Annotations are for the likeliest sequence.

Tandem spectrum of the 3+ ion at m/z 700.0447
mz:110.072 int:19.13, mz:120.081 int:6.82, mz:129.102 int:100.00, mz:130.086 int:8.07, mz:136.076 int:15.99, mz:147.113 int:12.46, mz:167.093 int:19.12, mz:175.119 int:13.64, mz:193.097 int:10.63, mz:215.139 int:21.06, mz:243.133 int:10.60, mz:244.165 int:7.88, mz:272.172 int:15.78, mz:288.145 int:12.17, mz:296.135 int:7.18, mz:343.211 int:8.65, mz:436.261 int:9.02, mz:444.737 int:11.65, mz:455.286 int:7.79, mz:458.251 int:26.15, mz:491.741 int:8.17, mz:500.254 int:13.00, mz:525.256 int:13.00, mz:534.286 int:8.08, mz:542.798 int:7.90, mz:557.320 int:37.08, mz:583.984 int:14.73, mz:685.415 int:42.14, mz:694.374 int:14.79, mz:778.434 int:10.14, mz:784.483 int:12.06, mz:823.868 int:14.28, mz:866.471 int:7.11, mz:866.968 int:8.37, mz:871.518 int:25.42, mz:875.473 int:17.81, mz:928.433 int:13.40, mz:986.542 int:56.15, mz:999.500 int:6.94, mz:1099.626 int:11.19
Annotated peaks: 110.072 [imm H], 136.076 [imm Y], 175.119 [y1], 193.097 [a2], 215.139 [TL internal], 272.172 [y2], 296.135 [H[+57.0215]T internal], 343.211 [y5++], 436.261 [y7++], 458.251 [y3], 491.741 [b8-NH3++], 500.254 [b8++], 525.256 [b4-H2O], 557.320 [y4], 583.984 [y14+++], 685.415 [y5], 694.374 [precursor-NH3+++], 778.434 [y13++], 784.483 [y6], 866.471 [y14-H2O++], 866.968 [y14-NH3++], 871.518 [y7], 875.473 [y14++], 986.542 [y8], 999.500 [b8], 1099.626 [y9]
Proposed sequence: GYKH[+57.0215]TLNQIDSVKVWPR (85%); GYK[+57.0215]HTLNQIDSVKVWPR (5%)
Same sequence; the site is what is uncertain.
Mods: carbamidomethylation on H4
Cleavages seen: 11 of 16
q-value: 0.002
Residues the ladder does not order: G1-K3, T5-Q8

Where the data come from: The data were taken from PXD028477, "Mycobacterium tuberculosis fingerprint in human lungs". Species in the dataset: Homo sapiens and Mycobacterium tuberculosis H37Rv. Conditions of this sample: material: exhaled breath condensate; extract: total protein, trypsin digest. The protease used was trypsin. The instrument was Q Exactive HF-X.